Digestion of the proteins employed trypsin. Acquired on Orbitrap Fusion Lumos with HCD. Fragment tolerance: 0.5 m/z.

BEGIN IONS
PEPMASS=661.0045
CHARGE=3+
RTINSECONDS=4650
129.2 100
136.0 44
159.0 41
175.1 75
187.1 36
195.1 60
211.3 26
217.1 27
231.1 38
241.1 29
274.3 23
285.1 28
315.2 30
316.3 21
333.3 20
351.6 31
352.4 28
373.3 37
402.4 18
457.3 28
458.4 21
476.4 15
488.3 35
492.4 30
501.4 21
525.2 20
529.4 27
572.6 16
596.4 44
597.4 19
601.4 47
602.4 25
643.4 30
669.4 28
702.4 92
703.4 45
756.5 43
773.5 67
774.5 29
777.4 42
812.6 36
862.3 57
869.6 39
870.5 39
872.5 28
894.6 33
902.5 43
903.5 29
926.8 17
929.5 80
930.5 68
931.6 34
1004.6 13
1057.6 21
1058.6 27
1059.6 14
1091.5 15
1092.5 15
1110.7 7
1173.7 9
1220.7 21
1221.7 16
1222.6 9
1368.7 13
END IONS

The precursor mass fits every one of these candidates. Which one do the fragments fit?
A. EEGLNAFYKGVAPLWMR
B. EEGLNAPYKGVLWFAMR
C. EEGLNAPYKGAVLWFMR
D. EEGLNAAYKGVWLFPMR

EEGLNAFYKGVAPLWMR (A). The counts of b and y ions that match are 14 for A, 7 for B, 7 for C and 6 for D.

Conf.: near certain, 99%
Peak identities: 175.1 y1 | 492.4 y3 | 702.4 y5 | 773.5 y6 | 872.5 y7 | 929.5 y8 | 1057.6 y9 | 529.4 y9²⁺ | 1220.7 y10 | 862.3 y15²⁺ | 926.8 y16²⁺ | 241.1 b2-H2O | 525.2 b5-H2O | 1091.5 b10-H2O | 231.1 a2 | 136.0 immonium Y | 159.0 immonium W | 703.4 y5 M+1 | 774.5 y6 M+1 | 1221.7 y10 M+1